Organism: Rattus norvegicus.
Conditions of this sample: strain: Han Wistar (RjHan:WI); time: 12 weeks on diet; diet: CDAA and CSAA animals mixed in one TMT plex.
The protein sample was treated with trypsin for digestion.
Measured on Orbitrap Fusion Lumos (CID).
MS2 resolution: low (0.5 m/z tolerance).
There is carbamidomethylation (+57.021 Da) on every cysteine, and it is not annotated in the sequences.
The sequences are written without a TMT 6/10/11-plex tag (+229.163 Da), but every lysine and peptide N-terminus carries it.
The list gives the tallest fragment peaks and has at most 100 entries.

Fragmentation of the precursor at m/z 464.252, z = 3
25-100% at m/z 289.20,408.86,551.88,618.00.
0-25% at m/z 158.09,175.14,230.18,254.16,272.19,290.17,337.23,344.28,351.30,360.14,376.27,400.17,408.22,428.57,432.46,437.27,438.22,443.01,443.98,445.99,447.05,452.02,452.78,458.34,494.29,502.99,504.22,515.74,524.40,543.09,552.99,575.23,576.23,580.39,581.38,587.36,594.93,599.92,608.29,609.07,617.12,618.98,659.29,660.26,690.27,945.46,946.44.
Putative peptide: NKDGGGDGGR
ID confidence: firm, 99%
Formula: C50[13C]8H97N17[15N]2O20
Monoisotopic mass: 1389.7366 Da
Backbone bonds with an ion: 7 of 9
Protein: threonine--tRNA ligase (Tars1, A0A0G2K9V6)
Position in protein: 34-43
Protein's organism: Rattus norvegicus
Precursor neutral mass: 1389.734 Da
Residues whose order the peaks leave open: N1-K2
Marked peaks:
158.09	y_1-NH3
175.14	y_1
289.20	y_3
351.30	b_2^2
408.86	b_3^2
437.27	b_4^2
458.34	parent-H2O^3
494.29	b_6^2
551.88	b_7^2
575.23	y_7
576.23	y_7 M+1
580.39	b_8^2
599.92	b_9-H2O^2
609.07	b_9^2